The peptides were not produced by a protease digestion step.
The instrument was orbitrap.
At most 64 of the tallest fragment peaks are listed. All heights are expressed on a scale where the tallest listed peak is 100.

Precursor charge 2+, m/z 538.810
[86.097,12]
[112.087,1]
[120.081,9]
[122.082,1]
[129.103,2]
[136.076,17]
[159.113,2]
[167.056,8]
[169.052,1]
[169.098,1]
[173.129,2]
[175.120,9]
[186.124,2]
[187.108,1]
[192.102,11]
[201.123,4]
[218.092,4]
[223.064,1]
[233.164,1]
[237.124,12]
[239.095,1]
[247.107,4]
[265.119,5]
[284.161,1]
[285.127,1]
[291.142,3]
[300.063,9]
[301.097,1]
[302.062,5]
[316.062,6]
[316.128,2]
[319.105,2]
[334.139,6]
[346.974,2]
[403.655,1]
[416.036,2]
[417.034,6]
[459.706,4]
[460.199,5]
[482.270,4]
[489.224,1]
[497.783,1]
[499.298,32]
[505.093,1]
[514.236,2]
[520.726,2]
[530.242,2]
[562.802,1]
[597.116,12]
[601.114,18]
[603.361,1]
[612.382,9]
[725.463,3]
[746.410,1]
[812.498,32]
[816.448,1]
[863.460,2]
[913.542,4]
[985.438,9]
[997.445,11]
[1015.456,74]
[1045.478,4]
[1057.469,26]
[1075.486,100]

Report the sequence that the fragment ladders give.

Neutral precursor mass: 1075.605 Da, from m/z 538.810 at charge 2+.

y ions read from the C-terminal end; the starting point is water plus a proton (19.018):
y1 175.120: +156.102 = R
y 499.298: +324.178 = an unresolved gap
y 612.382: +113.084 = L/I
y 725.463: +113.081 = L/I
y 812.498: +87.035 = S
y 913.542: +101.044 = T
From the final y ion to the full peptide (MH+): 163.07 = Y

Result: YTSLL[324.178 Da]R, incomplete where a mass is shown. I and L are not distinguished.

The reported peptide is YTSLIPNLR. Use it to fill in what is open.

324.178 Da is PNL, whose residues add up to 324.180.
The whole peptide comes to 1075.603 Da, against 1075.605 measured.

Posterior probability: 99%
Identified fragments: 86.097 [imm. L/I]; 112.087 [imm. R-NH3]; 136.076 [imm. Y]; 175.120 [y1]; 237.124 [a2]; 247.107 [b2-H2O]; 265.119 [b2]; 334.139 [b3-H2O]; 482.270 [y4-NH3]; 499.298 [y4]; 612.382 [y5]; 725.463 [y6]; 812.498 [y7]; 913.542 [y8]